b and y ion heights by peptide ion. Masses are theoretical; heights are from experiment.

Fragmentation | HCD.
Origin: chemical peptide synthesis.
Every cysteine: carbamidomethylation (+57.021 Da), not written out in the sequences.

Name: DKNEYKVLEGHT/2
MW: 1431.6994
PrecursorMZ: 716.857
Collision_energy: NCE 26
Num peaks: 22
244.129 21 b2
257.124 13 y2
314.146 30 y3
358.172 10 b3
443.188 16 y4
487.215 19 b4
538.275 4 y9(2+)
556.273 20 y5
595.296 35 y10(2+)
650.278 8 b5
655.341 19 y6
657.328 100 b11(2+)
659.344 60 y11(2+)
778.373 13 b6
783.436 22 y7
877.441 18 b7
946.499 25 y8
990.525 11 b8
1075.542 11 y9
1119.568 20 b9
1176.589 9 b10
1189.585 20 y10

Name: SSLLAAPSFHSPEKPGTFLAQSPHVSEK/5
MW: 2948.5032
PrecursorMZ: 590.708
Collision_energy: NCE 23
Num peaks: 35
147.113 14 y1
175.071 52 b2
276.155 2 y2
288.155 100 b3
300.161 4 y5(2+)
348.687 13 y6(2+)
363.187 9 y3
401.239 45 b4
456.233 12 y8(2+)
462.256 5 y4
472.277 15 b5
491.751 4 y9(2+)
499.928 33 y14(3+)
506.267 2 b10(2+)
542.626 9 y15(3+)
548.293 12 y10(2+)
585.641 35 y16(3+)
598.309 32 b12(2+)
599.315 13 y5
617.992 11 y17(3+)
621.828 4 y11(2+)
647.002 11 y18(3+)
692.688 10 y19(3+)
696.367 26 y6
749.388 24 y14(2+)
770.722 8 y21(3+)
783.400 12 y7
784.406 10 b23(3+)
803.073 85 y22(3+)
826.752 26 y23(3+)
850.431 46 y24(3+)
911.458 8 y8
926.484 5 y17(2+)
982.495 4 y9
984.515 6 b19(2+)

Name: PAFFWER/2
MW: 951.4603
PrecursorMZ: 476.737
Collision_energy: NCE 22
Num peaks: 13
169.097 59 b2
175.119 5 y1
304.162 3 y2
316.166 18 b3
392.692 3 y5(2+)
428.211 1 y6(2+)
463.234 5 b4
490.241 20 y3
637.309 36 y4
649.313 2 b5
778.356 2 b6
784.378 100 y5
855.415 44 y6

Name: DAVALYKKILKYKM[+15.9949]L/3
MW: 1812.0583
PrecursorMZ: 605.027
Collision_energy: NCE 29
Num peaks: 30
132.102 11 y1
187.071 61 b2
279.137 12 y2
286.140 38 b3
349.699 2 y5(2+)
357.177 18 b4
406.241 3 y6(2+)
407.232 6 y3
462.783 3 y7(2+)
470.261 5 b5
501.803 3 b9(2+)
526.830 3 y8(2+)
558.345 1 b10(2+)
570.296 9 y4
590.878 10 y9(2+)
622.392 5 b11(2+)
672.410 31 y10(2+)
698.391 12 y5
703.924 2 b12(2+)
728.952 36 y11(2+)
764.470 100 y12(2+)
767.971 9 b13(2+)
811.475 10 y6
814.004 37 y13(2+)
841.489 1 b14(2+)
889.514 3 b8
924.559 5 y7
1002.598 1 b9
1052.654 5 y8
1180.749 1 y9

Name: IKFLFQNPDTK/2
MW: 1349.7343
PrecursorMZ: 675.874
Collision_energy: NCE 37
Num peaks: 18
147.113 12 y1
242.186 28 b2
248.160 66 y2
363.187 8 y3
389.255 34 b3
460.240 100 y4
502.339 4 b4
574.283 33 y5
619.332 4 y10(2+)
649.407 2 b5
702.342 12 y6
777.466 1 b6
849.410 36 y7
891.509 2 b7
962.494 24 y8
1103.588 1 b9
1109.563 33 y9
1237.658 2 y10

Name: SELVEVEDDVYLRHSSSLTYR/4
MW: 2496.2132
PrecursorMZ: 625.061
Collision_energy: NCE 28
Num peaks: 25
175.119 5 y1
217.082 100 b2
330.166 44 b3
429.234 11 b4
439.230 3 y3
475.738 3 y8(2+)
532.943 4 y13(3+)
552.314 2 y4
553.789 5 y9(2+)
558.277 6 b5
610.331 11 y10(2+)
614.299 15 y15(3+)
647.322 38 y16(3+)
690.336 61 y17(3+)
691.862 26 y11(2+)
723.359 66 y18(3+)
726.378 6 y6
741.397 19 y12(2+)
761.053 37 y19(3+)
798.910 16 y13(2+)
813.410 4 y7
856.424 33 y14(2+)
920.945 48 y15(2+)
970.479 34 y16(2+)
1035.000 42 y17(2+)